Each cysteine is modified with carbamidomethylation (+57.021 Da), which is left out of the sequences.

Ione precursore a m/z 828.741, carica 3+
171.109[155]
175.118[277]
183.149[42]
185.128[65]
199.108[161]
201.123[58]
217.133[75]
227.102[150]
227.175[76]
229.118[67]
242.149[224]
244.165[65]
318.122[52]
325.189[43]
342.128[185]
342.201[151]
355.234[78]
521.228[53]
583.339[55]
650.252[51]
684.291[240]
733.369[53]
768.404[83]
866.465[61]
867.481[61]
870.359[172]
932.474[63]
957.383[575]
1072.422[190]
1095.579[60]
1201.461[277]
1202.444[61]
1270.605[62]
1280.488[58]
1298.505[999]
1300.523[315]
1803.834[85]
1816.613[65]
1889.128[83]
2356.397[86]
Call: GLAILDLLYTIPEDSGEYWCR (high, 99%)
Modified residues: only the fixed ones
Molecular formula: C113H170N26O35S
Theoretical neutral mass: 2483.2043 Da
Bonds covered: 12 of 20
Taxon: Schistosoma mansoni
Neutral mass: 2483.201 Da
Order not shown by the fragments: G1-L2, L5-D6, L7-I11, G16-E17, W19-C20
Annotation:
m/z 171.11: b(2)
m/z 175.12: y(1)
m/z 185.13: LA internal
m/z 199.11: PE-CO internal
m/z 201.12: LD-CO internal
m/z 227.10: PE internal
m/z 227.18: IL internal
m/z 229.12: LD internal
m/z 242.15: b(3)
m/z 318.12: y(2)-NH3
m/z 342.13: PED internal
m/z 342.20: ILD internal
m/z 355.23: b(4)
m/z 521.23: y(3)
m/z 583.34: b(6)
m/z 684.29: y(4)
m/z 870.36: y(6)
m/z 957.38: y(7)
m/z 1072.42: y(8)
m/z 1201.46: y(9)
m/z 1280.49: y(10)-H2O
m/z 1298.51: y(10)

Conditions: The sample is from Schistosoma mansoni. The sample: material: male head; time: adult, 45 days after mouse infection; sex: male. Cleaved with trypsin.